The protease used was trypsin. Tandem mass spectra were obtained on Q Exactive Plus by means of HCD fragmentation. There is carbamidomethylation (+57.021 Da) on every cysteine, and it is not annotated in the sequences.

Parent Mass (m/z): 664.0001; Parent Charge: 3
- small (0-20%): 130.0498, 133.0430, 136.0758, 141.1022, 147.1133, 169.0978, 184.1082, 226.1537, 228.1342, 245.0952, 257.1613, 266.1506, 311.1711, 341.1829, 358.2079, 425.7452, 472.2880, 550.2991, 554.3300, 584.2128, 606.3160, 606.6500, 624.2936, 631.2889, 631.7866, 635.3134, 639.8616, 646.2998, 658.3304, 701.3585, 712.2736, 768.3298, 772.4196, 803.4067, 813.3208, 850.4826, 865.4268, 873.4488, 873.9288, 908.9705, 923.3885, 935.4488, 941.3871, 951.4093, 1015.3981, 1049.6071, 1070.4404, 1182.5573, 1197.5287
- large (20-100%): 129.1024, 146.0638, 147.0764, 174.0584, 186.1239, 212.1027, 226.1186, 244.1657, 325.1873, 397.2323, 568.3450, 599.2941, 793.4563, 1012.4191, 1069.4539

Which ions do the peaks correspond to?
129.1024 y1-H2O; 146.0638 a1; 147.1133 y1; 174.0584 b1; 184.1082 internal NP-CO; 186.1239 internal GK; 212.1027 internal NP; 226.1186 internal PQ; 226.1537 y2-H2O; 228.1342 internal LN; 244.1657 y2; 245.0952 b2; 257.1613 internal AGK; 325.1873 internal PLN; 341.1829 y3-NH3; 358.2079 y3; 397.2323 y7++; 550.2991 internal PQPLN; 568.3450 y5; 584.2128 b5; 606.3160 y17+++; 639.8616 y12++; 658.3304 parent-NH3+++; 712.2736 b6; 772.4196 y14++; 793.4563 y7; 813.3208 b7; 873.4488 y16++; 908.9705 y17++; 941.3871 b8; 1012.4191 b9; 1049.6071 y10; 1197.5287 b11

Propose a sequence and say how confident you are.
* [Acetyl]-MASDHQTQAGKPQPLNPK - 98%